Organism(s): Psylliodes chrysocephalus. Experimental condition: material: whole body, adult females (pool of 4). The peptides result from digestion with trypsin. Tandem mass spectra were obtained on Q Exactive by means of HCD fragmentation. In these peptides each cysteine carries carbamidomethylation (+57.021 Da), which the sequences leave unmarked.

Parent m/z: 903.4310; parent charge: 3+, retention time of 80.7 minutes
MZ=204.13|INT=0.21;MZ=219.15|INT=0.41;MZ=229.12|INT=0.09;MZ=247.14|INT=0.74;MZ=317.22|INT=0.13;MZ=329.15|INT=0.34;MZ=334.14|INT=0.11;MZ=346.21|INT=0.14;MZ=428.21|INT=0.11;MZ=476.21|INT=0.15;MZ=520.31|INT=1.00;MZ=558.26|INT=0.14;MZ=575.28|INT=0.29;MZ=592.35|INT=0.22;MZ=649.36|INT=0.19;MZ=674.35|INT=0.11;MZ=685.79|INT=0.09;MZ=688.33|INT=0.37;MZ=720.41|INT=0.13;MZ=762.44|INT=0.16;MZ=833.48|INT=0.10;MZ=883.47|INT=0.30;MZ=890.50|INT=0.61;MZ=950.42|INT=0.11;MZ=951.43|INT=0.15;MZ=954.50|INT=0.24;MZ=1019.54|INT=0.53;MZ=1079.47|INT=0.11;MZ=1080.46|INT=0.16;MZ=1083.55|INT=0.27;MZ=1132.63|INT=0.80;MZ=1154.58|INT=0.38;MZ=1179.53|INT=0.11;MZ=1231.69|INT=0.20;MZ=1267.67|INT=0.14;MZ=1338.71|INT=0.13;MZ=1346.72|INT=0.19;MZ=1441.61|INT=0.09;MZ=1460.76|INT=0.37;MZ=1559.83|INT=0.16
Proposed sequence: GEFYNEASNMQVAIAEAYQAGFLGK
Match confidence: good, 90%
Mods: none | Monoisotopic mass: 2707.2588 Da | Mass error: +4.6 ppm | Matched intensity: 23% | Bond coverage: 11 of 24 | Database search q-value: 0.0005 | Neutral mass: 2707.271 Da | Stretches of unproven order: G1-F3, Y4-V12, A20-F22, G24-K25
Ion assignments: [(204.13, "y2+ +GK"), (317.22, "y3+ +L"), (592.35, "y6+ +AGF"), (720.41, "y7+ +Q"), (883.47, "y8+ +Y"), (954.50, "y9+ +A"), (1083.55, "y10+ +E"), (1154.58, "y11+ +A"), (1267.67, "y12+ +I"), (1338.71, "y13+ +A"), (334.14, "b3+ +GEF"), (1441.61, "b13+")]